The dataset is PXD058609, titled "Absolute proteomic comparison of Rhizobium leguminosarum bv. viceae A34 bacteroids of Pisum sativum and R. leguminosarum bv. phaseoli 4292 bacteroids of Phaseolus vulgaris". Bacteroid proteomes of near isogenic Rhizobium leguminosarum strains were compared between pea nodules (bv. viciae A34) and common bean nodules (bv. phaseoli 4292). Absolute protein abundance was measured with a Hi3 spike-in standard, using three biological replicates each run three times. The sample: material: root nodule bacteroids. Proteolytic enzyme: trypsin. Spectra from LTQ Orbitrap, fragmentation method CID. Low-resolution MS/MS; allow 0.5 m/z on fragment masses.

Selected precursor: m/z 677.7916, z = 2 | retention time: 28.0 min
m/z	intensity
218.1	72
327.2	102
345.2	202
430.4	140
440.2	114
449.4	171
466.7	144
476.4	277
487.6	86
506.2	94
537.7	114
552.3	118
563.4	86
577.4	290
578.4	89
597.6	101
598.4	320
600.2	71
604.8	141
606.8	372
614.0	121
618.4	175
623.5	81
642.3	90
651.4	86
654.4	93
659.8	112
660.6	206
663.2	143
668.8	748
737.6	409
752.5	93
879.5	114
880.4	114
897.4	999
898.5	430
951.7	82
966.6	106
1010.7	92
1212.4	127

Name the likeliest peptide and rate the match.
AASDIC(cam)C(cam)TSGNAK, probability 99%

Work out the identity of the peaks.
| m/z | ion |
|---|---|
| 218.1 | y2 |
| 327.2 | b4-18 |
| 345.2 | b4 |
| 430.4 | a5 |
| 449.4 | y8(2+) |
| 476.4 | y5 |
| 563.4 | y10(2+) |
| 577.4 | y6 |
| 578.4 | y6+i |
| 600.2 | b6-18 |
| 606.8 | y11(2+) |
| 618.4 | b6 |
| 642.3 | y12(2+) |
| 668.8 | p-18(2+) |
| 737.6 | y7 |
| 879.5 | b8 |
| 880.4 | y8-17 |
| 897.4 | y8 |
| 898.5 | y8+i |
| 966.6 | b9 |
| 1010.7 | y9 |

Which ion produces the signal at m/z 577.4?
Ion y6 is the peak at m/z 577.4: the last 6 residues (TSGNAK), charge 1+.

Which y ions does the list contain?
y2, y5, y6, y7, y8, y9, y10, y11 and y12.

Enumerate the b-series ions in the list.
b4, b6, b8 and b9.